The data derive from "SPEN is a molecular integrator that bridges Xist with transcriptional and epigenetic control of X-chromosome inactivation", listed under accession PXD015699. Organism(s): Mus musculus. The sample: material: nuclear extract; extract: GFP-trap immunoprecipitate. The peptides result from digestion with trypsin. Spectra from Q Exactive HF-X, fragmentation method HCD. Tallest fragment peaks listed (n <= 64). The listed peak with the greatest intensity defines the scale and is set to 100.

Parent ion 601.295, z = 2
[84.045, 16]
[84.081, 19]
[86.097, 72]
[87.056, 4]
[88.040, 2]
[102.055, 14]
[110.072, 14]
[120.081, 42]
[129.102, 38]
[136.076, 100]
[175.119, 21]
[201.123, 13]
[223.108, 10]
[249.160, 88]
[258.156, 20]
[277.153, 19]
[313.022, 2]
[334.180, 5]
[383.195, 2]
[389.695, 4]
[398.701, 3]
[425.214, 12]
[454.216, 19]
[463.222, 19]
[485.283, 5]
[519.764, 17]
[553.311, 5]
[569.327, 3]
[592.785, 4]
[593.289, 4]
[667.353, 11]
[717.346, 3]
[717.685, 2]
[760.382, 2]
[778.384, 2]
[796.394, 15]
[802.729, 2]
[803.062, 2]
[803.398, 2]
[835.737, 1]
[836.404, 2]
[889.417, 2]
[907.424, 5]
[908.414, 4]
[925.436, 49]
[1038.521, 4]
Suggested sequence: YIEENKYSR
Certainty: 99%
Other contenders: none found
Modified residues: none
Elemental formula: C53H80N14O18
Explained intensity: 76%
Bonds covered: 7 of 8
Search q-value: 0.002
Protein's organism: Mus musculus
Measured neutral mass: 1200.575 Da
Residues whose order the peaks leave open: Y7-S8
Matched peaks: 84.05: E-H2O immonium | 84.08: K-NH3 immonium | 86.10: L/I immonium | 87.06: N immonium | 102.06: E immonium | 136.08: Y immonium | 175.12: y1 | 249.16: a2 | 277.15: b2 | 334.18: y5++ | 389.70: y6-H2O++ | 398.70: y6++ | 425.21: y3 | 454.22: y7-H2O++ | 463.22: y7++ | 519.76: y8++ | 553.31: y4 | 592.79: precursor-NH3++ | 593.29: precursor-NH3++ 13C | 667.35: y5 | 778.38: y6-H2O | 796.39: y6 | 907.42: y7-H2O | 908.41: y7-NH3 | 925.44: y7 | 1038.52: y8